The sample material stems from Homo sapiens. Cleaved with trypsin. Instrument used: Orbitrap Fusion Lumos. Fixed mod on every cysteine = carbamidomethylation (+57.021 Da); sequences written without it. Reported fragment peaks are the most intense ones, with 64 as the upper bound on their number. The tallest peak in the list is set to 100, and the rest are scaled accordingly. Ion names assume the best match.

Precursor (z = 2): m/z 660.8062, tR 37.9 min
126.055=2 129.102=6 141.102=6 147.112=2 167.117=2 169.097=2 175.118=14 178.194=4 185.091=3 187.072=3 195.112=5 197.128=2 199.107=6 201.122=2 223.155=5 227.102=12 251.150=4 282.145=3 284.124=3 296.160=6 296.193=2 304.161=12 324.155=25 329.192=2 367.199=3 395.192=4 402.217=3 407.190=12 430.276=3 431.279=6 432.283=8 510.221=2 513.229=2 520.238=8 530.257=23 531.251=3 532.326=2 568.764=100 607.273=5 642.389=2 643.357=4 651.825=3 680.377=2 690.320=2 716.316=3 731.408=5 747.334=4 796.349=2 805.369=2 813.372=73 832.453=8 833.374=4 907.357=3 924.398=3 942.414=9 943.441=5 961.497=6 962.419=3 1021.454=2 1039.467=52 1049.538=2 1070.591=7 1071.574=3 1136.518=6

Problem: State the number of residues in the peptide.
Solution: Number of residues: 12.

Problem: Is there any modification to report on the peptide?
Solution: Yes, the following: acetylation on the N-terminus.

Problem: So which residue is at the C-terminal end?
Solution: Arginine, i.e. R.

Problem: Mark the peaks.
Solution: 175.118 (y_1 +R), 304.161 (y_2 +E), 530.257 (y_4 +PE), 716.316 (y_6 +GE), 813.372 (y_7 +P), 407.190 (y_7++), 942.414 (y_8 +E), 1039.467 (y_9 +P), 520.238 (y_9++), 1136.518 (y_10 +P), 568.764 (y_10++), 185.091 (b_2 +(+42.01)-AA), 282.145 (b_3 +P), 513.229 (y_4-NH3), 796.349 (y_7-NH3), 924.398 (y_8-H2O), 1021.454 (y_9-H2O), 141.102 (internal AP-CO), 167.117 (internal PP-CO), 169.097 (internal AP), 187.072 (internal GE), 195.112 (internal PP), 199.107 (internal PE-CO), 227.102 (internal PE), 284.124 (internal EPG), 324.155 (internal PPE), 395.192 (internal APPE), 510.221 (internal PEPGE), 607.273 (internal PPEPGE)

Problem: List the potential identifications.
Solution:
1) (+42.01)-AAPPEPGEPEER (confidence 0.99)
Probably co-isolated: KMEDSVGCLETAEEVKR (3+, m/z 660.98): 731.408 (y_6), 747.334 (b_7), 832.453 (y_7), 907.357 (b_8), 961.497 (y_8)